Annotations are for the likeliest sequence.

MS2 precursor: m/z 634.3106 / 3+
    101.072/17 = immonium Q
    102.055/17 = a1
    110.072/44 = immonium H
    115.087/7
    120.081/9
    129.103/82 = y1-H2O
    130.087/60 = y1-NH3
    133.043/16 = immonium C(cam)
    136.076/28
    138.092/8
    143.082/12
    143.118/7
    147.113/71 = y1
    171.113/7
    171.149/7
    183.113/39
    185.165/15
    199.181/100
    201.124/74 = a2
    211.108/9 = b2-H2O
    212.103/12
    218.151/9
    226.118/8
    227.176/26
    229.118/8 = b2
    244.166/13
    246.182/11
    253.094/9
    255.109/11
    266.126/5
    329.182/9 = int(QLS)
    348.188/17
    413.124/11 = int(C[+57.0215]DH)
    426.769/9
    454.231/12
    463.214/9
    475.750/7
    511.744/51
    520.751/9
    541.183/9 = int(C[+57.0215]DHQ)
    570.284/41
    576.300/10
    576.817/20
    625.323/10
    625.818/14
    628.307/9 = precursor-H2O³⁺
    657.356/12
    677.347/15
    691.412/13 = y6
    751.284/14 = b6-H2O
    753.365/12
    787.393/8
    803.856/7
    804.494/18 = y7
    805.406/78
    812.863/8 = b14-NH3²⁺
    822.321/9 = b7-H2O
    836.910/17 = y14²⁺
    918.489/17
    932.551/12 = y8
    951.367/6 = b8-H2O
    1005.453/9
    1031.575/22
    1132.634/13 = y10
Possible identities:
1. EVC[+57.0215]DHQAEQLSRTSLK, very likely, 90%
Mods: carbamidomethylation on C3 | Elemental formula: C77H129N25O29S | Mass error: -0.5 ppm | From protein: Cytospin-B (Specc1, Q5SXY1) | Location: 631-646 | Species: Mus musculus

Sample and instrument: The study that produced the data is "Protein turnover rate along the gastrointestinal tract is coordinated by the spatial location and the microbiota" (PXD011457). The biological source of the sample is Mus musculus. The sample: fraction: SAX fraction pH 11. Digestion protease: trypsin. Fragmentation | HCD.